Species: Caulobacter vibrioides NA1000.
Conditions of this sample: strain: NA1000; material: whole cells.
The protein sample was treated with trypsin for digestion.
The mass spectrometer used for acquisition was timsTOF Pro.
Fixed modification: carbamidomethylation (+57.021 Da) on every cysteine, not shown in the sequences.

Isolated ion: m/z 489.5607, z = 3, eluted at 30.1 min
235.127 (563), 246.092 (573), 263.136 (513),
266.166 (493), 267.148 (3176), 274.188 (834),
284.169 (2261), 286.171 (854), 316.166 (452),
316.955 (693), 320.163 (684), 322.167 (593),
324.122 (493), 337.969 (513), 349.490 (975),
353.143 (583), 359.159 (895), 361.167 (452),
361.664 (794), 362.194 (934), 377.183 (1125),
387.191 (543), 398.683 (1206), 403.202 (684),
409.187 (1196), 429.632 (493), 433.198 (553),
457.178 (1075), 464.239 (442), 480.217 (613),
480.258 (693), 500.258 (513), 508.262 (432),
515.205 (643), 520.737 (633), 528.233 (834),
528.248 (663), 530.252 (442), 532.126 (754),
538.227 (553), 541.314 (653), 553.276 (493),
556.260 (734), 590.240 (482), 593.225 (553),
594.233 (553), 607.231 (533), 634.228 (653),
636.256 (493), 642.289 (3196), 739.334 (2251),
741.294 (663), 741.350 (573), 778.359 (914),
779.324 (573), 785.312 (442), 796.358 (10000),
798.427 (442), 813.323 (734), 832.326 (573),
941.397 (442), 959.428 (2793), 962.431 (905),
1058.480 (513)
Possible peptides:
#1 FFNVYGPNEDHK: near certain
Modifications: none
Molecular formula: C68H91N17O20
Precursor error: -1.6 ppm
Matched intensity: 56%
Protein match: ADP-L-glycero-D-manno-heptose-6-epimerase (hldD, A0A0H3C831)
Protein's organism: Caulobacter vibrioides
Observed mass: 1465.660 Da
Order not shown by the fragments: F1-N3, E9-D10, H11-K12
Explained peaks: 284.169 is y2; 528.248 is y4; 642.289 is y5; 739.334 is y6; 796.358 is y7; 398.683 is y7 2+; 959.428 is y8; 480.217 is y8 2+; 1058.480 is y9; 409.187 is b3; 508.262 is b4; 361.167 is y6-H2O 2+; 361.664 is y6-NH3 2+; 778.359 is y7-H2O; 779.324 is y7-NH3; 941.397 is y8-H2O; 520.737 is y9-H2O 2+; 267.148 is a2; 480.258 is a4; 320.163 is int VYG; 377.183 is int NVY